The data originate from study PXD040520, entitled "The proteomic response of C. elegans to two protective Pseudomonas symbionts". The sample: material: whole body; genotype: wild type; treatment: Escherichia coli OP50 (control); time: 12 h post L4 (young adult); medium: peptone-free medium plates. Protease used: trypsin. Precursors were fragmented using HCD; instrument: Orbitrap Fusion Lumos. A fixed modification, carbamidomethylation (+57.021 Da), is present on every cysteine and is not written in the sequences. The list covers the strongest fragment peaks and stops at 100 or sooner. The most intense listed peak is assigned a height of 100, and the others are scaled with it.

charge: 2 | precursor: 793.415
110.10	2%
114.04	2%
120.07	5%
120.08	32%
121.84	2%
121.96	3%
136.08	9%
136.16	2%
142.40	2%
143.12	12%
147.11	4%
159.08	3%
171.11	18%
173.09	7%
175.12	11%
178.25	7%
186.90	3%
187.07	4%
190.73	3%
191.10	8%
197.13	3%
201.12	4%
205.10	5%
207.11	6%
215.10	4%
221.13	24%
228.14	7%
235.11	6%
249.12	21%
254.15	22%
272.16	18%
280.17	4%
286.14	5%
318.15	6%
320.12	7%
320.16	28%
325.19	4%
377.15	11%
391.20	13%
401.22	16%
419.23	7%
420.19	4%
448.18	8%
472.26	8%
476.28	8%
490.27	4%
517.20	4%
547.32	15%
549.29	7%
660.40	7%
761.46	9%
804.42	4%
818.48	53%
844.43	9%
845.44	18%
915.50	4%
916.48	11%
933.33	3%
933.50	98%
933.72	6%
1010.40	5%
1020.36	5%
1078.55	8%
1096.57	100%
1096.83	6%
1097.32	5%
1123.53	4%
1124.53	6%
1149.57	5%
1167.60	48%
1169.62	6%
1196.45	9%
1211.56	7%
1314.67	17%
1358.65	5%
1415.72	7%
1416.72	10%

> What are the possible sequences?
AVTFAYN(+0.98)GTIASTLR [99%]

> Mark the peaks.
- y_10, 1096.57
- y_9, 933.50
- y_8, 818.48
- y_11, 1167.60
- immonium F, 120.08
- int(TFA), 320.16
- int(TF-CO), 221.13
- b_3-H2O, 254.15
- int(TF), 249.12
- b_3, 272.16
- b_2, 171.11
- y_12, 1314.67
- b_4-H2O, 401.22
- y_5, 547.32
- a_2, 143.12
- y_1, 175.12
- y_9-NH3, 916.48
- y_13 isotope, 1416.72
- y_7, 761.46
- immonium Y, 136.08
- y_10-H2O, 1078.55
- y_4, 476.28
- b_5-H2O, 472.26
- y_6, 660.40
- b_4, 419.23
- y_13, 1415.72
- int(AY), 235.11
- int(AY-CO), 207.11
- b_5, 490.27
- int(VT), 201.12
- int(GT), 159.08

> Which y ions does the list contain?
y1, y4, y5, y6, y7, y8, y9, y10, y11, y12 and y13.

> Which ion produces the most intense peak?
The peak at m/z 1096.57 is assigned to y_10, which represents the last 10 residues (YNGTIASTLR), charge 1+.